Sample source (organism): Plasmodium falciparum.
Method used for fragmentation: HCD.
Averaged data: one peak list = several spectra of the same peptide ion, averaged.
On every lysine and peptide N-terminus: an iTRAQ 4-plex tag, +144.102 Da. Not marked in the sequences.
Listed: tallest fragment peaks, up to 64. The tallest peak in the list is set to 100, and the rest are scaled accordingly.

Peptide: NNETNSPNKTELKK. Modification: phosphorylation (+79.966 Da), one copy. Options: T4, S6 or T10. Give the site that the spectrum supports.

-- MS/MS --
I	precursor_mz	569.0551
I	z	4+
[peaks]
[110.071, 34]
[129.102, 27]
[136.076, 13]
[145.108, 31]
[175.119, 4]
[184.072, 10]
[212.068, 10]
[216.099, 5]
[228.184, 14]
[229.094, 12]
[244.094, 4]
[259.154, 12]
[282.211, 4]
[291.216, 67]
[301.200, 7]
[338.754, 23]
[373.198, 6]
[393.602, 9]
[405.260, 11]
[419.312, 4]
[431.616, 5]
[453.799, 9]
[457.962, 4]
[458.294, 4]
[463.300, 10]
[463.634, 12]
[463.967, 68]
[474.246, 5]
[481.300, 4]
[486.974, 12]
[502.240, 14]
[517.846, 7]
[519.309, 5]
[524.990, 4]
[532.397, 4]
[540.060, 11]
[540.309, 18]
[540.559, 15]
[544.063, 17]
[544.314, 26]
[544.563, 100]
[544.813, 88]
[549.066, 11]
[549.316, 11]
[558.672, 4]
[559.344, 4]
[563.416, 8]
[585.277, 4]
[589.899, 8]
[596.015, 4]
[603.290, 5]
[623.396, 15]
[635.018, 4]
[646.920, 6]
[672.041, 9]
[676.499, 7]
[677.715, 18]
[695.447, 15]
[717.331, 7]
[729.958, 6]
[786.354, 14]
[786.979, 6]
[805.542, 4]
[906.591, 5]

Modified at S6: NNETNS[Phospho]PNKTELKK. The observation of b4+ at 603.290 and b5+ at 717.331 is consistent with S6 and inconsistent with T4. y5++ at 453.799, y8+++ at 463.967 and y8++ at 695.447 can be explained by S6 but not by T10.

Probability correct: 0.99
Ion assignments: whole tag (145.108) | int(TN) (216.099) | int(NE) (244.094) | b1+ (259.154) | y2++ (282.211) | y1+ (291.216) | y3++ (338.754) | b2+ (373.198) | y6+++ (393.602) | y7+++ (431.616) | y5++ (453.799) | y8+++ (463.967) | a3+ (474.246) | b3+ (502.240) | prec-H3PO4++++ (544.563) | prec-H3PO4++++ iso1 (544.813) | y2+ (563.416) | b4-H2O+ (585.277) | y6++ (589.899) | b4+ (603.290) | y7++ (646.920) | y3+ (676.499) | y8++ (695.447) | b5+ (717.331) | y9-H3PO4++ (729.958) | b6-H3PO4+ (786.354) | y10-H3PO4++ (786.979) | y4+ (805.542) | y5+ (906.591)